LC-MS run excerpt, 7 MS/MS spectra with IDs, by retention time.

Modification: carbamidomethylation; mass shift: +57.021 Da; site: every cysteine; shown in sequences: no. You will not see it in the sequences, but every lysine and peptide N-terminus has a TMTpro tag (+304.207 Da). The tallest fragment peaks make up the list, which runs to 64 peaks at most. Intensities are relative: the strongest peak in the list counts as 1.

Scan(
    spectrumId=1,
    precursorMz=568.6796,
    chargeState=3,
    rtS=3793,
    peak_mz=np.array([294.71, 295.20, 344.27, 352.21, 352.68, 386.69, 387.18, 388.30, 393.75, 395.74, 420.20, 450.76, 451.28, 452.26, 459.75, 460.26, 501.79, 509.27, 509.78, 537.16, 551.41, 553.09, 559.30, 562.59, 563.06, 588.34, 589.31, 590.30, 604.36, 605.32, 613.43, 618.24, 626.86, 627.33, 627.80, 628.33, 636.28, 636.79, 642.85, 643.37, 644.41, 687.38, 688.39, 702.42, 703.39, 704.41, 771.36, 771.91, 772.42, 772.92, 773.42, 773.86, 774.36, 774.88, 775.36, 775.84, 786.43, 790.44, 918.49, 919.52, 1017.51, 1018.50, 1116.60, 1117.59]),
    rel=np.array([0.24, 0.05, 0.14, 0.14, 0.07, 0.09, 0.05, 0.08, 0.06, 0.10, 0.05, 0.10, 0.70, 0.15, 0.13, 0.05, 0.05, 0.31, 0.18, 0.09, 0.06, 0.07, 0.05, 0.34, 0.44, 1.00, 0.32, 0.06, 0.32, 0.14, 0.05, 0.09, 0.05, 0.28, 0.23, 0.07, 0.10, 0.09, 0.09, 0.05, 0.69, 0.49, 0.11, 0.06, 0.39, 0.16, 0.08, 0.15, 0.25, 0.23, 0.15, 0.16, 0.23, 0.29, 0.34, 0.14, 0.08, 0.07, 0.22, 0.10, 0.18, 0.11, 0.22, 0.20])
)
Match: N(+0.98)LAVSQVVHK
Confidence: 98%
Other possibilities: nothing close
PTMs: deamidation on N1; Elemental formula: C64[13C]14H132N16[15N]4O21; Observed mass: 1703.017 Da; Residues the ladder does not order: L2-A3
Identified fragments: 588.34 is y2 | 451.28 is y1 | 687.38 is y3 | 703.39 is b4 | 562.59 is p-H2O 3+ | 604.36 is b3 | 589.31 is y2 isotope | 509.27 is b7 2+ | 627.33 is b9 2+ | 772.42 is b5-H2O | 294.71 is y2 2+ | 1116.60 is b8 | 918.49 is b6 | 1117.59 is b8 isotope | 1017.51 is b7 | 704.41 is b4 isotope | 452.26 is y1 isotope | 605.32 is b3 isotope | 344.27 is y3 2+ | 459.75 is b6 2+ | 1018.50 is b7 isotope | 688.39 is y3 isotope | 919.52 is b6 isotope | 395.74 is b5 2+ | 450.76 is b6-H2O 2+ | 642.85 is y9 2+ | 386.69 is b5-H2O 2+ | 786.43 is y4 | 790.44 is b5 | 393.75 is y4 2+ | 501.79 is y6 2+ | 559.30 is b8 2+ | 420.20 is b1

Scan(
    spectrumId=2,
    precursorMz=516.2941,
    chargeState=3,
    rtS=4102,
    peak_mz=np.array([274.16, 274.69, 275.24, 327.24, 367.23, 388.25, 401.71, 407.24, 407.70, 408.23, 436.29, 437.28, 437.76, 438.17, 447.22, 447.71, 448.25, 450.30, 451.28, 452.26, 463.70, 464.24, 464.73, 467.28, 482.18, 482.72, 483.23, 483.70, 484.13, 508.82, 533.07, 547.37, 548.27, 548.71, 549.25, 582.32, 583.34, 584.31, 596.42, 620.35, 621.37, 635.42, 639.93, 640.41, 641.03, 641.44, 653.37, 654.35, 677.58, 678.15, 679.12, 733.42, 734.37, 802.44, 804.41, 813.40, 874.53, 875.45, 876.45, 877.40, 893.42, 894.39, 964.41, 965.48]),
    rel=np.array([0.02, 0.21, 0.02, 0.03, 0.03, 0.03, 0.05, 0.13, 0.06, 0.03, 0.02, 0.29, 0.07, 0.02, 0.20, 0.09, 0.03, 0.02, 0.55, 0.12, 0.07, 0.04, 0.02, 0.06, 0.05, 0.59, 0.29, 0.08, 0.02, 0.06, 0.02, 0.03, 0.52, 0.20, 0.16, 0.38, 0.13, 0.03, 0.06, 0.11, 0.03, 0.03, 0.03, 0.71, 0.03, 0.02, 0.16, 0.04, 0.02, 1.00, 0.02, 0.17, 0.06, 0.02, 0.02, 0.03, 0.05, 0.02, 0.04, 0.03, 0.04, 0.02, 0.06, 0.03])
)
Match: DTVICAMK isolated at M+1
Confidence: 99%
Other possibilities: nothing close
PTMs: only the fixed ones; Elemental formula: C54[13C]14H118N12[15N]4O19S2; Observed mass: 1545.860 Da (M+1 peak); Residues the ladder does not order: D1-V3
Identified fragments: 482.72 is b6 2+ | 451.28 is y1 | 548.27 is b7 2+ | 582.32 is y2 | 447.22 is b5 2+ | 733.42 is b4 | 653.37 is y3 | 407.24 is y4 2+ | 583.34 is y2 isotope | 452.26 is y1 isotope | 620.35 is b3 | 463.70 is y5 2+ | 964.41 is b6 | 734.37 is b4 isotope | 654.35 is y3 isotope | 893.42 is b5 | 367.23 is b4 2+ | 621.37 is b3 isotope | 965.48 is b6 isotope | 813.40 is y4 | 894.39 is b5 isotope

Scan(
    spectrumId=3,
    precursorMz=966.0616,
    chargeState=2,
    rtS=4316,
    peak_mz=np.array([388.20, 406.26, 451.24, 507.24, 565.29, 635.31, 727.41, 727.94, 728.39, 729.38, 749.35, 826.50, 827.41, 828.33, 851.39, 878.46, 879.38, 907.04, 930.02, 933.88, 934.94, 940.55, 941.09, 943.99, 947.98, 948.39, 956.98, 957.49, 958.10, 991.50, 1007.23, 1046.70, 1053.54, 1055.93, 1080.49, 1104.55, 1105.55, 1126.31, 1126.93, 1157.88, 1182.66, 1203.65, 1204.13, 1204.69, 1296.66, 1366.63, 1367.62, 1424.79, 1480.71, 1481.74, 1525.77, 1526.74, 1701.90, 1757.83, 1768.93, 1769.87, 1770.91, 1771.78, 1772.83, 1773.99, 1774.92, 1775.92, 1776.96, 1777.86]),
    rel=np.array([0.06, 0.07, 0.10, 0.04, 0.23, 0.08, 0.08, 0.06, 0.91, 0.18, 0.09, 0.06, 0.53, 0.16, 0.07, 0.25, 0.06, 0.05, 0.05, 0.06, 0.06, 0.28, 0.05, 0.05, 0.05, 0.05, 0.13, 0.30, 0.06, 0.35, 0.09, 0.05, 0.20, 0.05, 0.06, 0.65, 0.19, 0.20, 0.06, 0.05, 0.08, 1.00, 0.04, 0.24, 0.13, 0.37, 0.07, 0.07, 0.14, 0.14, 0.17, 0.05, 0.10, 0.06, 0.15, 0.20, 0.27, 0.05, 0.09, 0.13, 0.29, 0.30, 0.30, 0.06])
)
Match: TTQNELLVYNK
Confidence: 99%
Other possibilities: nothing close
PTMs: only the fixed ones; Elemental formula: C74[13C]14H145N17[15N]4O26; Observed mass: 1930.109 Da; Residues the ladder does not order: none
Identified fragments: 1203.65 is b8 | 728.39 is y3 | 1104.55 is b7 | 827.41 is y4 | 1366.63 is b9 | 991.50 is b6 | 940.55 is y5 | 878.46 is b5 | 565.29 is y2 | 1053.54 is y6 | 1105.55 is b7 isotope | 729.38 is y3 isotope | 1525.77 is y10 | 828.33 is y4 isotope | 1480.71 is b10 | 1481.74 is b10 isotope | 956.98 is p-H2O 2+ | 1296.66 is y8 | 451.24 is y1 | 749.35 is b4 | 635.31 is b3 | 1182.66 is y7 | 1367.62 is b9 isotope | 406.26 is b1 | 1424.79 is y9 | 879.38 is b5 isotope | 1526.74 is y10 isotope | 507.24 is b2

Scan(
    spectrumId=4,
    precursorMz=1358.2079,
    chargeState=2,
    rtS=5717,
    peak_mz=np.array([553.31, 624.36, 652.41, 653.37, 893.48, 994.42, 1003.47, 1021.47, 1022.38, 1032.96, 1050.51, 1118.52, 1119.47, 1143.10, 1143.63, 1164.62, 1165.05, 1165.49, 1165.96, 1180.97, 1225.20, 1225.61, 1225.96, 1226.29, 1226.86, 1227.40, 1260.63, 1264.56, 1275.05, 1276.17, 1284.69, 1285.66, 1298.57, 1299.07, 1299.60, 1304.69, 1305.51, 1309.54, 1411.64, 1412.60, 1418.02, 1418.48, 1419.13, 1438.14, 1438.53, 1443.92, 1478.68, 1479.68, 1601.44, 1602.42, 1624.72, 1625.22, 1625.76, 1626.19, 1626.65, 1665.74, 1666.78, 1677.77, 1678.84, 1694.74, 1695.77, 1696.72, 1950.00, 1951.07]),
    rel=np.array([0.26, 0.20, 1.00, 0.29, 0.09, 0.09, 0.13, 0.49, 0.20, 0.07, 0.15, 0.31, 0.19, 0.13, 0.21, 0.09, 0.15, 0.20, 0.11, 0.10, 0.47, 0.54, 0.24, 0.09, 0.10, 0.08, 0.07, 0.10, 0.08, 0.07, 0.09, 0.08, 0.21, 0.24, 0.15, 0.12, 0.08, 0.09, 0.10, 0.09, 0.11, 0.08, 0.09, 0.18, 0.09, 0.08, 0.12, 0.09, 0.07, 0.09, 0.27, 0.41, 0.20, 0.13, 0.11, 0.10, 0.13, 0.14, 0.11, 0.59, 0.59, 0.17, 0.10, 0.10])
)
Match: TFVPGSQPGEFTLGNIQNHPGLT
Confidence: 99%
Other possibilities: nothing close
PTMs: only the fixed ones; Elemental formula: C116[13C]7H188N30[15N]2O37; Observed mass: 2714.401 Da; Residues the ladder does not order: T1-F2, P4-S6, G9-E10, T12-L13, G14-I16, Q17-H19, P20-T23
Identified fragments: 652.41 is b3 | 1695.77 is y16 isotope | 1694.74 is y16 | 1021.47 is b7 | 1118.52 is b8 | 653.37 is b3 isotope | 553.31 is b2 | 1022.38 is b7 isotope | 624.36 is a3 | 1119.47 is b8 isotope | 1165.05 is b19 2+ | 1050.51 is y10 | 1677.77 is y16-NH3 | 1003.47 is b7-H2O | 1304.69 is b10 | 1678.84 is y16-NH3 isotope | 1411.64 is y13 | 1950.00 is b16 | 1264.56 is y12 | 1665.74 is b13 | 1951.07 is b16 isotope | 1412.60 is y13 isotope | 893.48 is b6 | 1305.51 is b10 isotope | 1032.96 is y20 2+

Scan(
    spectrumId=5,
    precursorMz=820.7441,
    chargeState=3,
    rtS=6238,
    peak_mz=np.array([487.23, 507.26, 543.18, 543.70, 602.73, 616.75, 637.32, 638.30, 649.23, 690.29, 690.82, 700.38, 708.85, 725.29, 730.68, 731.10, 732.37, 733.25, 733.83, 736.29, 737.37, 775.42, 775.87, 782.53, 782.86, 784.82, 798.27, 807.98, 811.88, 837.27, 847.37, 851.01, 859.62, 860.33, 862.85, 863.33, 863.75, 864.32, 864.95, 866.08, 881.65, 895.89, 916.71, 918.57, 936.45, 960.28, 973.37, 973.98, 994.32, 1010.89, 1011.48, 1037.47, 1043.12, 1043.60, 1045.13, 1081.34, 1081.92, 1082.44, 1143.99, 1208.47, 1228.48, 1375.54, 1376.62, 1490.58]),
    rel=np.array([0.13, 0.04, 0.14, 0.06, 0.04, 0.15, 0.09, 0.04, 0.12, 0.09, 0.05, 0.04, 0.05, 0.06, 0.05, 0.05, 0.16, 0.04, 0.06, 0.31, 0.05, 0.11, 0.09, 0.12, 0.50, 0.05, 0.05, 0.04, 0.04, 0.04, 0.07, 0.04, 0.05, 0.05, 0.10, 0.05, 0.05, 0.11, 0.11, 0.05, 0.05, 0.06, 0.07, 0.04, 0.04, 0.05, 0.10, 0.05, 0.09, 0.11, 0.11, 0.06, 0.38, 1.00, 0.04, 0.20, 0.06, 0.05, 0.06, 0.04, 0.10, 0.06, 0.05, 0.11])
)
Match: AFNVPHDFFSFN(+0.98)SEEIVR
Confidence: 98%
Other possibilities: nothing close
PTMs: deamidation on N12; Elemental formula: C108[13C]7H163N25[15N]2O33; Taxon: Macaca mulatta; Observed mass: 2459.210 Da; Residues the ladder does not order: F2-N3, P5-H6, S13-E14, I16-R18
Identified fragments: 1043.12 is y17 2+ | 736.29 is b4 | 1081.34 is y9 | 732.37 is y6 | 616.75 is b8 2+ | 543.18 is b7 2+ or y13 3+ | 1490.58 is y12 | 864.95 is b12 2+ | 973.37 is b14 2+ | 1228.48 is y10 | 862.85 is y14 2+ | 994.32 is y8 | 637.32 is b3 | 690.29 is b9 2+ | 847.37 is y7 | 1037.47 is b15 2+ | 733.83 is b10 2+ | 1375.54 is y11 | 737.37 is b4 isotope | 1376.62 is y11 isotope | 733.25 is y6 isotope | 638.30 is b3 isotope

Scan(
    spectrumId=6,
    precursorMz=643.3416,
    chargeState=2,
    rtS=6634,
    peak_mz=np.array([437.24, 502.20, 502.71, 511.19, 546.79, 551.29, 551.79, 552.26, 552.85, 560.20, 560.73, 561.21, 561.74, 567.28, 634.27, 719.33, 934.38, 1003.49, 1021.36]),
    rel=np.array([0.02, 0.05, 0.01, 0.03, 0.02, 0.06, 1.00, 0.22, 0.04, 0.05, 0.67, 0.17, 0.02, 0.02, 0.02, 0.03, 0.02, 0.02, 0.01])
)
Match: DWLSQSVF
Confidence: 85%
Other possibilities: nothing close
PTMs: only the fixed ones; Elemental formula: C54[13C]7H89N11[15N]2O17; Observed mass: 1284.669 Da; Residues the ladder does not order: D1-L3, S4-Q5, V7-F8
Identified fragments: 719.33 is b3 | 567.28 is y5 | 634.27 is p-H2O 2+ | 1003.49 is b6-H2O | 934.38 is b5 | 1021.36 is b6

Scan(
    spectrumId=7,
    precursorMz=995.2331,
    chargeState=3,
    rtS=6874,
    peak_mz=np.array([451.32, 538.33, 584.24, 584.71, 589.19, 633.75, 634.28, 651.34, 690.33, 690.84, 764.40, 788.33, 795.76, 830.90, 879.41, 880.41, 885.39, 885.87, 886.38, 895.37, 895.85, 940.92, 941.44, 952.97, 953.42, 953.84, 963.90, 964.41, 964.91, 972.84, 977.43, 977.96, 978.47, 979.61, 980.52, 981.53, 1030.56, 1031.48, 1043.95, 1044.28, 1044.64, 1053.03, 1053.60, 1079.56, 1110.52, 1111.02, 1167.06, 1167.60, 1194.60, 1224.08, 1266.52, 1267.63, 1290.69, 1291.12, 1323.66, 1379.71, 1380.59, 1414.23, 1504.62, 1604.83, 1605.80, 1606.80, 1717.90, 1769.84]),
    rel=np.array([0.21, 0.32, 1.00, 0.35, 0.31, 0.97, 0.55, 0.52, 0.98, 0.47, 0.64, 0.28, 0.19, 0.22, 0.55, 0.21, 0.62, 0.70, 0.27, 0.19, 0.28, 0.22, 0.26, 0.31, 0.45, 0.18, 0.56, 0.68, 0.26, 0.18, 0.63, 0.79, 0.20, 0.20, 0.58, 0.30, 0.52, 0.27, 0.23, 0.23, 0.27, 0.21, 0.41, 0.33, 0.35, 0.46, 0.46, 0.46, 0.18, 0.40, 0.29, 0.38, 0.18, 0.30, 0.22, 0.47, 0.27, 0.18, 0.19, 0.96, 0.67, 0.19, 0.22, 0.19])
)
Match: VPTADLEHVLPLAEDVTN(+0.98)ILSK
Confidence: 98%
Other possibilities: nothing close
PTMs: deamidation on N18; Elemental formula: C122[13C]14H225N27[15N]4O42; Taxon: Macaca mulatta; Observed mass: 2982.677 Da; Residues the ladder does not order: P2-D5, L6-E7, P11-L12
Identified fragments: 690.33 is b10 2+ | 633.75 is b9 2+ | 1604.83 is y12 | 977.96 is y15 2+ | 1605.80 is y12 isotope | 764.40 is y4 | 980.52 is y6 | 879.41 is y5 | 1030.56 is b7 | 651.34 is y3 | 1379.71 is b10 | 1167.06 is b19 2+ | 1167.60 is b8 | 1111.02 is b18 2+ | 953.42 is b15 2+ | 1224.08 is b20 2+ | 1267.63 is b21 2+ | 584.71 is b8 2+ | 1079.56 is y7 | 538.33 is y2 | 981.53 is y6 isotope | 1291.12 is y21 2+ | 1266.52 is b9 | 788.33 is b5 | 895.85 is b14 2+ | 1031.48 is b7 isotope | 1380.59 is b10 isotope | 1043.95 is b17-H2O 2+ | 1717.90 is y13 | 1323.66 is y9 | 830.90 is b13 2+ | 880.41 is y5 isotope | 451.32 is y1 | 1053.03 is b17 2+ | 795.76 is b12 2+ | 1194.60 is y8

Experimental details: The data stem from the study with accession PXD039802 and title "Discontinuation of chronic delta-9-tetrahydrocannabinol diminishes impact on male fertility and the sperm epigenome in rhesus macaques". This sample is of Macaca mulatta origin. Cleavage enzyme: trypsin. The measurements were made on Orbitrap Fusion. MS2 resolution: low (0.5 m/z tolerance).